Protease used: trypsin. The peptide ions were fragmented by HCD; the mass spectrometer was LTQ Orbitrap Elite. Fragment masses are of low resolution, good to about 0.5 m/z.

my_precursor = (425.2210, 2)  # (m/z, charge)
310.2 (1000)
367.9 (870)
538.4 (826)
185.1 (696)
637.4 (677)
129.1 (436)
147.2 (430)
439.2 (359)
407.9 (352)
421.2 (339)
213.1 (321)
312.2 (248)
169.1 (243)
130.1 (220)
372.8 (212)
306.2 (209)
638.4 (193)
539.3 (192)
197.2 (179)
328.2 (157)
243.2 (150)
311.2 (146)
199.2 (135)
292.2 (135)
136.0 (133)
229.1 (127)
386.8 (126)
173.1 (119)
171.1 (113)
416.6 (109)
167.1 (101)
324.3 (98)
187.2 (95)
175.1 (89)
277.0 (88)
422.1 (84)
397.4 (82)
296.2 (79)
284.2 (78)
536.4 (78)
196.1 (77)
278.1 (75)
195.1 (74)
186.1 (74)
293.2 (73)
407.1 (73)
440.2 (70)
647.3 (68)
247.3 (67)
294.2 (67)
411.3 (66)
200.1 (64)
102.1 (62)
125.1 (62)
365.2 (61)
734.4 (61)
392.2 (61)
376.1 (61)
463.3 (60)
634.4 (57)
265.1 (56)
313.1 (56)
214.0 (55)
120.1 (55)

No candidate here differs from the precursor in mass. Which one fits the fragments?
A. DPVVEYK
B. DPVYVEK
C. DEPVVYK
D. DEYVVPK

Best fit: A
Count of matched b and y ions: 10 for A, 7 for B, 4 for C and 4 for D.

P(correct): 99%
Explained peaks:
y(1)	147.2
y(2)	310.2
y(3)	439.2
y(4)	538.4
y(5)	637.4
y(6)	734.4
y(6)^2	367.9
b(2)	213.1
b(3)	312.2
b(4)	411.3
y(1)-H2O	129.1
y(2)-H2O	292.2
b(2)-H2O	195.1
a(2)	185.1
a(3)	284.2
imm. Y	136.0
y(3) M+1	440.2
y(4) M+1	539.3
y(5) M+1	638.4